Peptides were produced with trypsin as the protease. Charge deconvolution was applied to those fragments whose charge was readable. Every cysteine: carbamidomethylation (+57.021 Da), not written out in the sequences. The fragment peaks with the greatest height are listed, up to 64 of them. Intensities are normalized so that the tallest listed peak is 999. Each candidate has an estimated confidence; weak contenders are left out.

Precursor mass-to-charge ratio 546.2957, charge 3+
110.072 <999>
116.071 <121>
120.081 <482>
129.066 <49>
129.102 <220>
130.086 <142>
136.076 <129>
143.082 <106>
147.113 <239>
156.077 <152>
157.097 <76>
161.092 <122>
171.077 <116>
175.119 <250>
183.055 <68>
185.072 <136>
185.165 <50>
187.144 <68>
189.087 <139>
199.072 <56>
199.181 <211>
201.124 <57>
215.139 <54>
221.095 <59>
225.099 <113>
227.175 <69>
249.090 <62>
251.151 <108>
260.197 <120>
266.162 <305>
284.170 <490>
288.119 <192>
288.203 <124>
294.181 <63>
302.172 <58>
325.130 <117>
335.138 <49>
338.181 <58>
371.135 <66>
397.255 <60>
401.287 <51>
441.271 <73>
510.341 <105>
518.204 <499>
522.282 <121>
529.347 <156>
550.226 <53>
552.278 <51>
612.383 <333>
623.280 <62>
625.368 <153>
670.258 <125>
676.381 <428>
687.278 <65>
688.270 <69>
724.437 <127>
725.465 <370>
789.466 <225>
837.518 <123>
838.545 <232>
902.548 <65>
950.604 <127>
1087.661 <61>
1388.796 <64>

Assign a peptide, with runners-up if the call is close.
M(ox)TDVSHLIVDLIHK, 99%

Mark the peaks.
* 147.11 = y1
* 284.17 = y2
* 397.26 = y3
* 510.34 = y4
* 625.37 = y5
* 724.44 = y6
* 837.52 = y7
* 950.60 = y8
* 1087.66 = y9
* 1388.80 = y12
* 249.09 = b2
* 550.23 = b5
* 687.28 = b6
* 129.10 = y1-H2O
* 130.09 = y1-NH3
* 266.16 = y2-H2O
* 623.28 = b6-CH4SO
* 335.14 = b6-H2O^2+
* 221.10 = a2
* 338.18 = internal SHL
* 441.27 = internal LIVD
* 110.07 = imm H

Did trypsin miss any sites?
Zero missed sites.

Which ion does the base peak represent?
Peak m/z 110.072 -> imm H: the immonium ion of histidine.